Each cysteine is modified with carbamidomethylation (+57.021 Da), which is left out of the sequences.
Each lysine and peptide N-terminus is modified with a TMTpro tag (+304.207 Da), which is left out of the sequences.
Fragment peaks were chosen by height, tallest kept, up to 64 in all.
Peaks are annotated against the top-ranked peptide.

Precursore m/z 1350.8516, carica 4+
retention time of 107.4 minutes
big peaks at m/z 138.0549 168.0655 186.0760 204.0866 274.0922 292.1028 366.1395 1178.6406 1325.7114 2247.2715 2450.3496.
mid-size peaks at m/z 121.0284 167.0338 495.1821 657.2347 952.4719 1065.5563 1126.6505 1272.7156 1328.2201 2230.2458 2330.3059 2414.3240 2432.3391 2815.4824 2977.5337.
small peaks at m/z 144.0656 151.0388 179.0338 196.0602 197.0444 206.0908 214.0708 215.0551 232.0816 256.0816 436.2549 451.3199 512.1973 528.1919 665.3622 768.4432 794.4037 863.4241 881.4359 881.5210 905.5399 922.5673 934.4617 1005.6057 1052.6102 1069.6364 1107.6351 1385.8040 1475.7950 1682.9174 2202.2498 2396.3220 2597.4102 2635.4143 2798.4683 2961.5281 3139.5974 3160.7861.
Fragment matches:
- y1 +K, 451.3199
- y5, 922.5673
- y6 +F, 1069.6364
- b1 +M, 436.2549
- b3 +TQ, 665.3622
- b4 +E, 794.4037
- b5 +S, 881.4359
- b6 +A, 952.4719
- b7 +L, 1065.5563
- b8 +I, 1178.6406
- b9 +F, 1325.7114
- b12 +PFL, 1682.9174
- y5-NH3, 905.5399
- y6-NH3, 1052.6102
- b5-H2O, 863.4241
- b6-H2O, 934.4617
- HexNAc fragment oxonium, 138.0549
- HexNAc fragment oxonium, 144.0656
- HexNAc-2H2O oxonium, 168.0655
- HexNAc-H2O oxonium, 186.0760
- HexNAc oxonium, 204.0866
- NeuAc-H2O oxonium, 274.0922
- NeuAc oxonium, 292.1028
- HexHexNAc oxonium, 366.1395
- HexHexNAcFuc oxonium, 512.1973
- Hex2HexNAc oxonium, 528.1919
- HexHexNAcNeuAc oxonium, 657.2347
- Y0, 2247.2715
- Y1, 2450.3496
- Y3, 2815.4824
- Y4, 2977.5337
- Y5, 3139.5974
ID: MTQESALIFPFLNK plus an N-glycan near 3153 Da; its composition is open 90%

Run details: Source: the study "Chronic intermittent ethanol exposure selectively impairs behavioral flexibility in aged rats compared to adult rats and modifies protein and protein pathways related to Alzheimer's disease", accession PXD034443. The sample originates from Rattus norvegicus. Recorded for this sample: material: hippocampus; time: aged (70 weeks old at start); tmt mix: ethanol gavage and water gavage rats; fraction: 8. Digestion enzyme: trypsin. Spectra were acquired on Q Exactive HF.